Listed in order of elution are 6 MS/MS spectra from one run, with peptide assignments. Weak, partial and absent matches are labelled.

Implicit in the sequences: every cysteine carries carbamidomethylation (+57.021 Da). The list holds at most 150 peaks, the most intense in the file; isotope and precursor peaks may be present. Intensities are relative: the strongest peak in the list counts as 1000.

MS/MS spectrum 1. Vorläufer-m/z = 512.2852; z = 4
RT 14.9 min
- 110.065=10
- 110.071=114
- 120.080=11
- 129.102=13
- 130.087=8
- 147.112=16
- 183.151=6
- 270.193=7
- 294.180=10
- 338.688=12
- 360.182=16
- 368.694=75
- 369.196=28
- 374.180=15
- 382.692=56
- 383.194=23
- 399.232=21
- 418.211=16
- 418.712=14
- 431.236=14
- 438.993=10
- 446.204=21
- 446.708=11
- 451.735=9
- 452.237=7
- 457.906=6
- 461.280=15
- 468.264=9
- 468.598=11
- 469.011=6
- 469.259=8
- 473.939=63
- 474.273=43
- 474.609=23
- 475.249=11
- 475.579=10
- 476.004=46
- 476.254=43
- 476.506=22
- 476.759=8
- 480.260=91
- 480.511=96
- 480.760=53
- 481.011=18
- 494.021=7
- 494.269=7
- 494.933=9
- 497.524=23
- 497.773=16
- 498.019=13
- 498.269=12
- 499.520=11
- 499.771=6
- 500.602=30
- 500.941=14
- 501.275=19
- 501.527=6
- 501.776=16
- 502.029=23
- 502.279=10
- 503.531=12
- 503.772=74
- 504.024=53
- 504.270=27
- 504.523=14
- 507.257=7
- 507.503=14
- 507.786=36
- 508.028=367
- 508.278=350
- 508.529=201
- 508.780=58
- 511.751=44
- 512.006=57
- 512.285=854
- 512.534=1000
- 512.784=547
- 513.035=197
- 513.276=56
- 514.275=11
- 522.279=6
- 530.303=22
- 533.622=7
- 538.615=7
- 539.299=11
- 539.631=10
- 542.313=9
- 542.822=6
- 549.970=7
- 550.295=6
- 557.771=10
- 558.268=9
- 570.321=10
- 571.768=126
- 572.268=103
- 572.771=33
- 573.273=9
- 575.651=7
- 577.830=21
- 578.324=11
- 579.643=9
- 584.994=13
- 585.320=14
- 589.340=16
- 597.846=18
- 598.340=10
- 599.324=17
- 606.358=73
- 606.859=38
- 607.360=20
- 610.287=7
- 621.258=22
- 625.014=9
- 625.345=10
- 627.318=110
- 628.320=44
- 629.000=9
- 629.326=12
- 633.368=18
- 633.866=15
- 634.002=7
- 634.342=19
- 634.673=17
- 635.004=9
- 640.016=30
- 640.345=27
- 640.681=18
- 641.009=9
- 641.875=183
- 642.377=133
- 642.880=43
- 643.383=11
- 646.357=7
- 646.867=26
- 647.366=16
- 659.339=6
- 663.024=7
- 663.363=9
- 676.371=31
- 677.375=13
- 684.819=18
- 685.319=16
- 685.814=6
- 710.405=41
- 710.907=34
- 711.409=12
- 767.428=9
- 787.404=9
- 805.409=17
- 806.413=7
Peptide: RLENNHAQLLRRNHFK
Conf.: firm
Formula: C88H144N34O23
Bonds covered: 9 of 15
Taxon: Homo sapiens
Neutral mass: 2045.112 Da
Fragment assignments:
- H immonium, 110.071
- F immonium, 120.080
- y_1-H2O, 129.102
- y_1-NH3, 130.087
- y_1, 147.112
- b_2, 270.193
- y_2, 294.180
- b_6-NH3^2, 374.180
- b_6^2, 382.692
- b_6^2+i, 383.194
- b_3, 399.232
- b_7^2, 418.211
- b_7^2+i, 418.712
- y_3, 431.236
- y_11^3, 473.939
- y_11^3+i, 474.273
- y_11^3+2i, 474.609
- precursor-H2O^4, 507.786
- precursor-NH3^4, 508.028
- precursor-NH3^4+i, 508.278
- precursor-NH3^4+2i, 508.529
- precursor-NH3^4+3i, 508.780
- precursor^4, 512.285
- precursor^4+i, 512.534
- precursor^4+2i, 512.784
- precursor^4+3i, 513.035
- b_13^3, 539.299
- b_13^3+i, 539.631
- y_13^3, 549.970
- y_9-NH3^2, 597.846
- a_5, 599.324
- y_9^2, 606.358
- y_9^2+i, 606.859
- y_9^2+2i, 607.360
- b_5-NH3, 610.287
- b_5, 627.318
- b_5+i, 628.320
- b_5+2i, 629.326
- y_10-NH3^2, 633.368
- y_10-NH3^2+i, 633.866
- b_15^3, 634.002
- y_10^2, 641.875
- y_10^2+i, 642.377
- y_10^2+2i, 642.880
- y_10^2+3i, 643.383
- y_11^2, 710.405
- y_11^2+i, 710.907
- y_11^2+2i, 711.409
- y_12^2, 767.428

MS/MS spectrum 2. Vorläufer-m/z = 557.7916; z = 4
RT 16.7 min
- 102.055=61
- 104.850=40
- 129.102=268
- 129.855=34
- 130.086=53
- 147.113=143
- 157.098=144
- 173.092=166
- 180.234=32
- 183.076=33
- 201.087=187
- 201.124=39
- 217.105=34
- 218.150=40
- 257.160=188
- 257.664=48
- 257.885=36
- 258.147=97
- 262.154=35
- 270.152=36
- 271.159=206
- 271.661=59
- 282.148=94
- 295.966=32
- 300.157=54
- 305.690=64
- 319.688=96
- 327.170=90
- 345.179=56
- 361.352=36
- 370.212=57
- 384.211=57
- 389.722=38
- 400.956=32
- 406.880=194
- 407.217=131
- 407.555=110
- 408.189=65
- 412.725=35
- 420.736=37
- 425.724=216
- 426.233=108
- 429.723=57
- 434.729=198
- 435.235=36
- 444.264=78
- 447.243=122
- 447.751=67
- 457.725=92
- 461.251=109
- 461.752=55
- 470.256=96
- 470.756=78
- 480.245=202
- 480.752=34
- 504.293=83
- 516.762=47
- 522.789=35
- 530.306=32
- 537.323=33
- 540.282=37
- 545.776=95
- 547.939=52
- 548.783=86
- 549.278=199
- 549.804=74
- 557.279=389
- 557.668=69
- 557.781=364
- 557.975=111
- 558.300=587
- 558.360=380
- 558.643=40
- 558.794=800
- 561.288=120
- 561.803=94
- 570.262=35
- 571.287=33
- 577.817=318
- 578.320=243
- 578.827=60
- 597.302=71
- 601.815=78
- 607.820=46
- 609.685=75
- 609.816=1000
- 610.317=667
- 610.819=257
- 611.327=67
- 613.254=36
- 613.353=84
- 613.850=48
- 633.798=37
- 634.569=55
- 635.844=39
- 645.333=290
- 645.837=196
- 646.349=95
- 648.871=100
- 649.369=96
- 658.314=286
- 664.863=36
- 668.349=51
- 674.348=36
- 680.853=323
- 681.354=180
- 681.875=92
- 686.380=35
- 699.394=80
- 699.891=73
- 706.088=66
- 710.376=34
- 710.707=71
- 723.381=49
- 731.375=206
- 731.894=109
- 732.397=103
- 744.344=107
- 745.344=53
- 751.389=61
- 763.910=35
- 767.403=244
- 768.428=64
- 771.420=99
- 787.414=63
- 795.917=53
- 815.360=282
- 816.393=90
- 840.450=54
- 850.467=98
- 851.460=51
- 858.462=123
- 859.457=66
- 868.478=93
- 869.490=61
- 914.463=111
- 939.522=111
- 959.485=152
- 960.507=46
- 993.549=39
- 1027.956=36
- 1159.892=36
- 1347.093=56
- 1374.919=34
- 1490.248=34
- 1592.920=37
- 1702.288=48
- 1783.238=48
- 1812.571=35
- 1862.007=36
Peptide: VTRSPPETAAPVEDM(+15.99)ARRTK
Conf.: firm
Formula: C92H158N30O32S
Bonds covered: 13 of 19
Taxon: Homo sapiens
Neutral mass: 2227.137 Da
Fragment assignments:
- E immonium, 102.055
- y_1-H2O, 129.102
- y_1-NH3, 130.086
- y_1, 147.113
- b_2, 201.124
- b_5-H2O^2, 262.154
- b_5^2, 271.159
- b_5^2+i, 271.661
- internal SPP, 282.148
- b_6^2, 319.688
- b_7^2, 384.211
- y_6^2, 389.722
- y_10^3, 406.880
- y_10^3+i, 407.217
- y_10^3+2i, 407.555
- b_8-H2O^2, 425.724
- b_8^2, 434.729
- b_8^2+i, 435.235
- b_4, 444.264
- y_7^2, 447.243
- b_9-H2O^2, 461.251
- b_9-H2O^2+i, 461.752
- b_9^2, 470.256
- b_9^2+i, 470.756
- b_11-NH3^2, 545.776
- y_9^2, 561.288
- y_10-CH4SO^2, 577.817
- y_10-CH4SO^2+i, 578.320
- y_10^2, 609.816
- y_10^2+i, 610.317
- y_10^2+2i, 610.819
- y_11^2, 645.333
- y_11^2+i, 645.837
- b_13^2, 668.349
- y_12^2, 680.853
- y_12^2+i, 681.354
- y_19^3, 710.376
- y_19^3+i, 710.707
- y_13^2, 731.375
- b_7, 767.403

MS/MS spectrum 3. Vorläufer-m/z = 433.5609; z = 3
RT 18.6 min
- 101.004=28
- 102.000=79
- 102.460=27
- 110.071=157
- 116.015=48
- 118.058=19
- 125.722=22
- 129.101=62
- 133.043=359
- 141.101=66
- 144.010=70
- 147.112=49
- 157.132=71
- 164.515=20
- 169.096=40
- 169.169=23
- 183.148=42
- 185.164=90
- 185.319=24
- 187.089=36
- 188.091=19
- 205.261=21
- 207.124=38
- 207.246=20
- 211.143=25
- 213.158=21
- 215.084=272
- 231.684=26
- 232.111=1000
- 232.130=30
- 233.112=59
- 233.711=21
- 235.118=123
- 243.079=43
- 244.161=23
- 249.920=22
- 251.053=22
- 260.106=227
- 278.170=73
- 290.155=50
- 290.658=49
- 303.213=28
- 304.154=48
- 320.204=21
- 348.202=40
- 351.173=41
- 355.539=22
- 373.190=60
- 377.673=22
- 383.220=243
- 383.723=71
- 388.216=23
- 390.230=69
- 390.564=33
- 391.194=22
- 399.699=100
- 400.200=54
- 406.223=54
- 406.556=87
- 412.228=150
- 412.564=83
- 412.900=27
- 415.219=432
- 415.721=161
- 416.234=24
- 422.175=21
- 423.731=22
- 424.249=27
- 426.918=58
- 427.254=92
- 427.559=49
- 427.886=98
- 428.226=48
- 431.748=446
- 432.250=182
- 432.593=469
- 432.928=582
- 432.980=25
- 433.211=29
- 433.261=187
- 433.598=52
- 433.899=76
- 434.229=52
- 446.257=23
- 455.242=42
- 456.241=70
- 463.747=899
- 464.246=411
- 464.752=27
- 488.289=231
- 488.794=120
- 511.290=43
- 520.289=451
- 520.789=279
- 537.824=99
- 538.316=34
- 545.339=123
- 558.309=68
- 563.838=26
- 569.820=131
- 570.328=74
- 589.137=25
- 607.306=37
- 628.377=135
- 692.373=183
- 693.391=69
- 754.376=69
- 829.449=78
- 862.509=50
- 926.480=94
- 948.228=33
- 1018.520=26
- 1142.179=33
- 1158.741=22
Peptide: CVLPHM(+15.99)IERK
Conf.: firm
Formula: C55H95N17O15S2
Bonds covered: 8 of 9
Taxon: Homo sapiens
Neutral mass: 1297.661 Da
Fragment assignments:
- H immonium, 110.071
- y_1-H2O, 129.101
- a_1, 133.043
- y_1, 147.112
- internal LP-CO, 183.148
- internal VL-CO, 185.164
- internal PH-CO, 207.124
- internal LP, 211.143
- internal VL, 213.158
- a_2, 232.111
- a_2+i, 233.112
- internal PH, 235.118
- b_2, 260.106
- y_2, 303.213
- b_5^2, 304.154
- internal LPH, 348.202
- b_3, 373.190
- b_6^2, 377.673
- y_6-CH4SO^2, 383.220
- y_6-CH4SO^2+i, 383.723
- precursor-CH4SO^3, 412.228
- precursor-CH4SO^3+i, 412.564
- precursor-CH4SO^3+2i, 412.900
- y_6^2, 415.219
- y_6^2+i, 415.721
- precursor-H2O^3, 427.559
- precursor-NH3^3, 427.886
- y_7-CH4SO^2, 431.748
- y_7-CH4SO^2+i, 432.250
- y_7^2, 463.747
- y_7^2+i, 464.246
- y_7^2+2i, 464.752
- y_8-CH4SO^2, 488.289
- y_8-CH4SO^2+i, 488.794
- y_8^2, 520.289
- y_8^2+i, 520.789
- y_9-CH4SO^2, 537.824
- y_4, 545.339
- y_9^2, 569.820
- b_5, 607.306
- y_5-CH4SO, 628.377
- y_5, 692.373
- y_7, 926.480

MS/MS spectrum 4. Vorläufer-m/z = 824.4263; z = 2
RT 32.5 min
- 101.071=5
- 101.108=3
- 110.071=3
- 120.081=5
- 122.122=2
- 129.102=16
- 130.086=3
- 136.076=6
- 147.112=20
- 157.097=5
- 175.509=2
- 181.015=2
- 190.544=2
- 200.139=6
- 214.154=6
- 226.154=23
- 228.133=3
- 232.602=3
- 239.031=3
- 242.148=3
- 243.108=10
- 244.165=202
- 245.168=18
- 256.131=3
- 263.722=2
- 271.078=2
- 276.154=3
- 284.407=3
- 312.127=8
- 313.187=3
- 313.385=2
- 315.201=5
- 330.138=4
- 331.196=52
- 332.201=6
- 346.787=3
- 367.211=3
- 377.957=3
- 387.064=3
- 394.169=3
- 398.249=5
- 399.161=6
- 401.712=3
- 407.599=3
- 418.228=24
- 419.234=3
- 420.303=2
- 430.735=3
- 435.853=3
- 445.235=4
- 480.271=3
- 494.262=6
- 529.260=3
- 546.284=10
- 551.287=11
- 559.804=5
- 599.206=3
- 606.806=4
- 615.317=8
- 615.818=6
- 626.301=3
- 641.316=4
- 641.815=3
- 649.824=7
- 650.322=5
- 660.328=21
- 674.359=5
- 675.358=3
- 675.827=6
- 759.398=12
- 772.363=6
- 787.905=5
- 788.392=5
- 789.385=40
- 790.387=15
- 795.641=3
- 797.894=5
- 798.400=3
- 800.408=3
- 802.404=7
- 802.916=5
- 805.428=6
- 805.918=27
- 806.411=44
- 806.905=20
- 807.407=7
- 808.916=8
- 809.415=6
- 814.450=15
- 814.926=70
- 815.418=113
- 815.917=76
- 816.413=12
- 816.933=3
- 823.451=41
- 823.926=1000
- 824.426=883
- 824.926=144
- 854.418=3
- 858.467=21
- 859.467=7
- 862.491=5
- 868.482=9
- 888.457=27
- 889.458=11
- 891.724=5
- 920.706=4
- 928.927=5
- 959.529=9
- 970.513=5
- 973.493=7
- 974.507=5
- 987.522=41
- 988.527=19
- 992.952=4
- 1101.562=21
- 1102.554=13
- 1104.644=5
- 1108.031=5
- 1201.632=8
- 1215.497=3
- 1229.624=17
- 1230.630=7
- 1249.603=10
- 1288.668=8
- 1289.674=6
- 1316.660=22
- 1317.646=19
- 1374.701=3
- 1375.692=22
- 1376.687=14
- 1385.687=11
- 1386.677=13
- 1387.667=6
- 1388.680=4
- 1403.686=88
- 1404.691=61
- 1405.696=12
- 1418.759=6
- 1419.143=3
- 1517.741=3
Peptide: QLRFEDVVNQSSPK at M+1
Conf.: good
Formula: C71H115N21O24
Bonds covered: 11 of 13
Taxon: Homo sapiens
Neutral mass: 1646.838 Da (M+1 peak)
Fragment assignments:
- a_1, 101.071
- K immonium, 101.108
- F immonium, 120.081
- y_1-H2O, 129.102
- y_1-NH3, 130.086
- y_1, 147.112
- a_2, 214.154
- y_2-H2O, 226.154
- b_2, 242.148
- internal NQ, 243.108
- y_2, 244.165
- y_2+i, 245.168
- internal NQS-H2O, 312.127
- y_3-H2O, 313.187
- internal NQS, 330.138
- y_3, 331.196
- y_3+i, 332.201
- b_3, 398.249
- y_4, 418.228
- y_4+i, 419.234
- b_8^2, 494.262
- y_5-NH3, 529.260
- y_5, 546.284
- b_9^2, 551.287
- b_10-NH3^2, 606.806
- b_10^2, 615.317
- b_10^2+i, 615.818
- b_11-H2O^2, 649.824
- b_11-H2O^2+i, 650.322
- y_6, 660.328
- b_5, 674.359
- b_5+i, 675.358
- y_7, 759.398
- b_6-NH3, 772.363
- b_6, 789.385
- b_6+i, 790.387
- precursor-H2O^2, 814.926
- precursor-NH3^2, 815.418
- precursor-NH3^2+i, 815.917
- precursor-NH3^2+2i, 816.413
- precursor^2, 823.926
- precursor^2+i, 824.426
- precursor^2+2i, 824.926
- y_8, 858.467
- y_8+i, 859.467
- b_7, 888.457
- b_7+i, 889.458
- a_8, 959.529
- y_9, 973.493
- b_8, 987.522
- b_8+i, 988.527
- b_9, 1101.562
- a_10, 1201.632
- b_10, 1229.624
- b_10+i, 1230.630
- y_11, 1249.603
- a_11, 1288.668
- a_11+i, 1289.674
- b_11, 1316.660
- a_12, 1375.692
- a_12+i, 1376.687
- b_12-H2O, 1385.687
- b_12, 1403.686
- b_12+i, 1404.691
- b_12+2i, 1405.696

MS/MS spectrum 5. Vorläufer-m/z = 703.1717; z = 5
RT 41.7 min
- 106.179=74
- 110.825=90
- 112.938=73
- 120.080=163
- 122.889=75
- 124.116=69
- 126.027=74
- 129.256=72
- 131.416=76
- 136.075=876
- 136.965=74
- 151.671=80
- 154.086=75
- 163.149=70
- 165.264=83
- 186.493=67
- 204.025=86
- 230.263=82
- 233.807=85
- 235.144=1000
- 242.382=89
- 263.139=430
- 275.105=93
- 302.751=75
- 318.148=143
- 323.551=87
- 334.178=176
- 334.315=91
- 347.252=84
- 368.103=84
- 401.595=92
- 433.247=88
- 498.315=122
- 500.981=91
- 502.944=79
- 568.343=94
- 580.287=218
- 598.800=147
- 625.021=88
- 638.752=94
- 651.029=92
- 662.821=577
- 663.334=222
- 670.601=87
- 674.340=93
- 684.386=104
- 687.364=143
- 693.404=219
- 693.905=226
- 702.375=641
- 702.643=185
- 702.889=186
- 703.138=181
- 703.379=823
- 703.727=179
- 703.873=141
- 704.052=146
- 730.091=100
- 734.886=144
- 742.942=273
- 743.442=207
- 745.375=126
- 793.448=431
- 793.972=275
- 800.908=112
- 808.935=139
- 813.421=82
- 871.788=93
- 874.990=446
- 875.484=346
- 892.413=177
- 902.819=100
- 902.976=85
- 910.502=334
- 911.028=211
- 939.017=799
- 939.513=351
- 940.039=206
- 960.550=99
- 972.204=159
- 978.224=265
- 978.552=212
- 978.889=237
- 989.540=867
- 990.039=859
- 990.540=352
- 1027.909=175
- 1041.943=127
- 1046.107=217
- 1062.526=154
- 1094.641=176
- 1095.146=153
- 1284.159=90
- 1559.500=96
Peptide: YVAVM(+15.99)PPHIGDQPLTGAYTVTLDGRGPSRVISK
Conf.: good
Formula: C156H251N43O47S
Bonds covered: 13 of 32
Taxon: Homo sapiens
Neutral mass: 3510.822 Da
Fragment assignments:
- Y immonium, 136.075
- a_2, 235.144
- b_2, 263.139
- internal AVM(+15.99), 318.148
- b_3, 334.178
- b_4, 433.247
- b_5, 580.287
- b_11^2, 598.800
- b_12^2, 662.821
- y_13-H2O^2, 684.386
- y_13^2, 693.404
- y_13^2+i, 693.905
- y_21^3, 730.091
- y_14^2, 742.942
- y_14^2+i, 743.442
- y_15^2, 793.448
- y_16^2, 874.990
- y_16^2+i, 875.484
- y_17^2, 910.502
- y_18^2, 939.017
- y_18^2+i, 939.513
- y_19^2, 989.540
- y_19^2+i, 990.039
- y_19^2+2i, 990.540

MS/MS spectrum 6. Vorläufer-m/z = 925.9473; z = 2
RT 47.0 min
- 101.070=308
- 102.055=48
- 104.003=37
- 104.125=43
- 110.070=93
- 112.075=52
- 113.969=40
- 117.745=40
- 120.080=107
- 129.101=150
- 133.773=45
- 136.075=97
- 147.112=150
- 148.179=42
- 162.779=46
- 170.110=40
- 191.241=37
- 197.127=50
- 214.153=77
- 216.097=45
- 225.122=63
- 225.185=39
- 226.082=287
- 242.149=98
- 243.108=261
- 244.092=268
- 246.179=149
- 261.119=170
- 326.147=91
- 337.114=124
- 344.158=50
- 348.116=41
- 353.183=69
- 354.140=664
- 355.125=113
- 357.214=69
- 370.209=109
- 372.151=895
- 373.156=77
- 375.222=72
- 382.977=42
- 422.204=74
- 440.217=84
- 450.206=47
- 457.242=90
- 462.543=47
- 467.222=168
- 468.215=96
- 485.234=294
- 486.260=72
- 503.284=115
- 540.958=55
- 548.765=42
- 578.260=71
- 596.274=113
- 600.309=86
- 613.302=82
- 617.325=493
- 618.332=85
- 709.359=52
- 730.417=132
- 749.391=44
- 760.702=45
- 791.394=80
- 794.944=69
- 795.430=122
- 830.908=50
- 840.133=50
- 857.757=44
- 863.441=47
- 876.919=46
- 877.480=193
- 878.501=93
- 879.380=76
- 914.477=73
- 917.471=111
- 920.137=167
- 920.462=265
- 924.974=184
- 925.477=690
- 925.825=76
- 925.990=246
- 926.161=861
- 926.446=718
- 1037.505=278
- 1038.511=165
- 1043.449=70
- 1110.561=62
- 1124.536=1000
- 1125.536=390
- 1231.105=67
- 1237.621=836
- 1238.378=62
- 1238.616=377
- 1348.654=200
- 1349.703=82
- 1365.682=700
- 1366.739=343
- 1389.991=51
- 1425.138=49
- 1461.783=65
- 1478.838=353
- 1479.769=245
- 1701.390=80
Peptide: ENQLQLSCFINQEVK at M+1
Conf.: fair
Not ruled out: ENQLQ(+0.98)LSCFINQEVK [speculative]
Taxon: Homo sapiens
Neutral mass: 1849.880 Da (M+1 peak)
Fragment assignments (best match):
- Q immonium, 101.070
- a_1, 102.055
- F immonium, 120.080
- y_1-H2O, 129.101
- y_1, 147.112
- internal QL-CO, 214.153
- a_2, 216.097
- b_2-H2O, 226.082
- internal QL, 242.149
- internal NQ, 243.108
- b_2, 244.092
- y_2, 246.179
- a_3, 344.158
- b_3-H2O, 354.140
- b_3-NH3, 355.125
- y_3-H2O, 357.214
- internal QLQ, 370.209
- b_3, 372.151
- b_3+i, 373.156
- y_3, 375.222
- a_4, 457.242
- b_4-H2O, 467.222
- b_4-NH3, 468.215
- b_4, 485.234
- y_4-NH3, 486.260
- y_4, 503.284
- b_5-NH3, 596.274
- y_5, 617.325
- y_5+i, 618.332
- b_6-NH3, 709.359
- y_6, 730.417
- y_7, 877.480
- y_8, 1037.505
- y_8+i, 1038.511
- y_9, 1124.536
- y_9+i, 1125.536
- y_10, 1237.621
- y_10+i, 1238.616
- y_11-NH3, 1348.654
- y_11, 1365.682

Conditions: The sample under study is from Homo sapiens. Proteins were cut into peptides with trypsin. Fragmentation method: HCD.